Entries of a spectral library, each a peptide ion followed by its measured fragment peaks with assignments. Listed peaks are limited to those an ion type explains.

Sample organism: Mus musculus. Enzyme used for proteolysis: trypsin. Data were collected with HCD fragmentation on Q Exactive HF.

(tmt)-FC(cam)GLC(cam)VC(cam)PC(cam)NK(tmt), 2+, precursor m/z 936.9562
133.04 5 imm(C(cam))
218.06 3 internal C(cam)G
230.10 1 internal C(cam)P-28
230.17 100 cleaved tag
232.11 1 internal C(cam)V-28
258.09 3 internal C(cam)P
260.11 3 internal C(cam)V
331.14 6 internal C(cam)GL
349.24 10 a1
372.13 1 internal PC(cam)N
376.28 13 y1
377.24 14 b1
418.12 3 internal C(cam)PC(cam)
420.14 1 internal C(cam)VC(cam)
473.29 2 y2-17
490.32 9 y2
491.17 3 internal C(cam)GLC(cam)
509.27 7 a2
537.27 10 b2
566.30 2 a3
594.29 15 b3
650.35 5 y3
679.38 12 a4
707.37 14 b4
730.38 2 y4-17
747.40 31 y4
839.41 15 a5
867.41 23 b5
890.40 1 y5-17
907.43 10 y5
966.47 7 b6
1006.50 3 y6
1098.51 7 a7
1126.50 7 b7
1166.53 3 y7
1336.64 2 y9
Conf.: firm, 99%